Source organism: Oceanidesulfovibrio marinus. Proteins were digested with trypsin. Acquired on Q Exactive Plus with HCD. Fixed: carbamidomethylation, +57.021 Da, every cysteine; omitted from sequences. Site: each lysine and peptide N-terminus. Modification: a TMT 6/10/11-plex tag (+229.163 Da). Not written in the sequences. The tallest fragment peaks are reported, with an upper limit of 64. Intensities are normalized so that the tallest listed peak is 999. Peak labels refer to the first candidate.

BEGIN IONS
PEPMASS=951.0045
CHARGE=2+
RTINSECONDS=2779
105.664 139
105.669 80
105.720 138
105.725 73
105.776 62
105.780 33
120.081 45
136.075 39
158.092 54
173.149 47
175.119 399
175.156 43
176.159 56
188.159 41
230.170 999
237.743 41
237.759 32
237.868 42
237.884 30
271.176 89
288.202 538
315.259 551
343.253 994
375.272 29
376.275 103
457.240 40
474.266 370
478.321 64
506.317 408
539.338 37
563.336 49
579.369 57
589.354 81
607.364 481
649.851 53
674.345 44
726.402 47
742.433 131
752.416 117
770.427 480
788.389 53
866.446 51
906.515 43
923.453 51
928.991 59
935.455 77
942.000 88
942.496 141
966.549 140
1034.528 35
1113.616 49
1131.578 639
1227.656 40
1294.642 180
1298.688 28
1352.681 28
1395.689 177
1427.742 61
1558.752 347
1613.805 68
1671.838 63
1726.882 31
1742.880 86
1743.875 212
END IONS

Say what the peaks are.
230.170 -> intact tag, 343.253 -> b1+, 1131.578 -> y10+, 315.259 -> a1+, 288.202 -> y2+, 607.364 -> b3+, 770.427 -> b4+, 506.317 -> b2+, 175.119 -> y1+, 474.266 -> y4+, 1558.752 -> y13+, 1294.642 -> y11+, 1395.689 -> y12+, 942.496 -> p-NH3++, 966.549 -> b6+, 742.433 -> a4+, 752.416 -> b4-H2O+, 271.176 -> y2-NH3+, 942.000 -> p-H2O++, 589.354 -> b3-H2O+, 935.455 -> y8+, 1613.805 -> b12+, 478.321 -> a2+, 1427.742 -> b10+, 579.369 -> a3+, 158.092 -> y1-NH3+, 788.389 -> y7+, 1113.616 -> b7+, 120.081 -> Imm-F, 674.345 -> y6+, 457.240 -> y4-NH3+, 1227.656 -> b8+, 136.075 -> Imm-Y, 1034.528 -> y9+, 1726.882 -> b13+, 1298.688 -> b9+

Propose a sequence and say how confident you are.
IYTYPVFNAEGEIR [99%]

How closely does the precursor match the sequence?
A theoretical m/z of 951.0040 puts the error at +0.6 ppm.

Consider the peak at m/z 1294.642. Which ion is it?
The ion y11+ accounts for m/z 1294.642: the last 11 residues (YPVFNAEGEIR), charge 1+.

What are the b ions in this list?
b1, b2, b3, b4, b6, b7, b8, b9, b10, b12 and b13.

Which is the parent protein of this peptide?
histidine kinase (DQK91_03305, A0A6P1ZMQ7), residues 241 to 254.